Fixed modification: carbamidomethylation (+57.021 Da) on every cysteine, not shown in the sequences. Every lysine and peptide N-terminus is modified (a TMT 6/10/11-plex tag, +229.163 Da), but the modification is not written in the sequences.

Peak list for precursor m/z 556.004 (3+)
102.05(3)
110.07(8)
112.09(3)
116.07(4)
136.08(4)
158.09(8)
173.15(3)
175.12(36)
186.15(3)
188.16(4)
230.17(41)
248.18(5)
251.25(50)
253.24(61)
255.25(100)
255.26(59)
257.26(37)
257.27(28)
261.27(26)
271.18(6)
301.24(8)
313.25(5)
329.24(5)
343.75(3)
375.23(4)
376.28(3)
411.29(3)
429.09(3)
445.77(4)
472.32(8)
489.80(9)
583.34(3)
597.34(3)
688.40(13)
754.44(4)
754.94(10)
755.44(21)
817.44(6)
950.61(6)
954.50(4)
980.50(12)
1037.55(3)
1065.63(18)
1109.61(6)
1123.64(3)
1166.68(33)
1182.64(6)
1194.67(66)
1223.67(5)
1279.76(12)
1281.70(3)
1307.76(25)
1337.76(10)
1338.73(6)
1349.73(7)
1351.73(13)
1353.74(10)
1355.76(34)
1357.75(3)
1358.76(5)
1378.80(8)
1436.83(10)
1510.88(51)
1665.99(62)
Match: VKYESELAIR (prob. 99%)
Modifications: only the fixed ones
Molecular formula: C70[13C]8H130N16[15N]2O21
Calculated monoisotopic mass: 1664.9867 Da
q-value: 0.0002
Species: Cyprinodon variegatus
Marked peaks: 175.12 y1 +R, 472.32 y4 +LAI, 688.40 y6 +SE, 817.44 y7 +E, 980.50 y8 +Y, 1337.76 y9 +K, 329.24 b1 +V, 343.75 b2++ +K, 489.80 b4++ +YE, 1065.63 b5 +S, 1194.67 b6 +E, 1307.76 b7 +L, 1378.80 b8 +A, 158.09 y1-NH3, 271.18 y2-NH3, 301.24 a1, 1166.68 a6, 1279.76 a7, 1665.99 prec, 102.05 E immonium, 112.09 R-NH3 immonium, 136.08 Y immonium, 230.17 whole tag

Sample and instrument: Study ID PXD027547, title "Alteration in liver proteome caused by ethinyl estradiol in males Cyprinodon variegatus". The sample material stems from Cyprinodon variegatus. Recorded for this sample: run type: fraction series; material: liver; sex: male; TMT mix: 5 ethinyl estradiol 100 ng/L pools and 5 solvent control (DMSO) pools; time: 7 days exposure. Peptides were generated by digestion with trypsin. Data were collected on LTQ Orbitrap Elite.